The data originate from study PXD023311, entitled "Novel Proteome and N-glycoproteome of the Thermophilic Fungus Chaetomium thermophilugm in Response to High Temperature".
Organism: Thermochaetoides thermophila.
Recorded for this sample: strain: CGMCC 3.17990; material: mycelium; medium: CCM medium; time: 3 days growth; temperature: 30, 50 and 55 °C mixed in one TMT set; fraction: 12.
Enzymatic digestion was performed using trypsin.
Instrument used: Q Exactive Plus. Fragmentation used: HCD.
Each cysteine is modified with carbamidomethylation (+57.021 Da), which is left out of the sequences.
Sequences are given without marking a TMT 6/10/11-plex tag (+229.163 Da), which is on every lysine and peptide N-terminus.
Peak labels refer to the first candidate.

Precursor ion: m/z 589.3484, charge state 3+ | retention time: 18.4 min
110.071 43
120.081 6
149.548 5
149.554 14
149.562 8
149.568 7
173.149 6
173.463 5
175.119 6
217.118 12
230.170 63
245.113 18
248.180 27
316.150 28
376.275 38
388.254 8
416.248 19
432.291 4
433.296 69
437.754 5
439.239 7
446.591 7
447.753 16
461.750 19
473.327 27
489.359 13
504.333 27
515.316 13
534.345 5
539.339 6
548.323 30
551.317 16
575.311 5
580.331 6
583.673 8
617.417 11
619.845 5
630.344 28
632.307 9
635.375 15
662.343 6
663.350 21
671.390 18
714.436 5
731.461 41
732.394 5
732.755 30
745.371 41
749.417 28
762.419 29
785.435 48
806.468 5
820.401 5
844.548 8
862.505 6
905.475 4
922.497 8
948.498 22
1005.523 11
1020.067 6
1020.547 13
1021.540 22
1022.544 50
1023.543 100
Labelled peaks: 376.275 = y1 +K; 489.359 = y2 +L; 617.417 = y3 +Q; 731.461 = y4 +N; 844.548 = y5 +I; 548.323 = y7²⁺ +NH; 671.390 = b5; 785.435 = b6 +N; 922.497 = b7 +H; 461.750 = b7²⁺; 575.311 = b9²⁺ +IN; 714.436 = y4-NH3; 905.475 = b7-NH3; 630.344 = b10-H2O²⁺; 583.673 = precursor-NH3³⁺; 110.071 = imm H; 230.170 = intact tag
Candidate sequences:
#1 VGGLDNHINQLK, probability 99%
Mods: only the fixed ones
Molecular formula: C72[13C]8H134N20[15N]2O22
Theoretical neutral mass: 1765.0252 Da
Share of listed intensity explained: 33%
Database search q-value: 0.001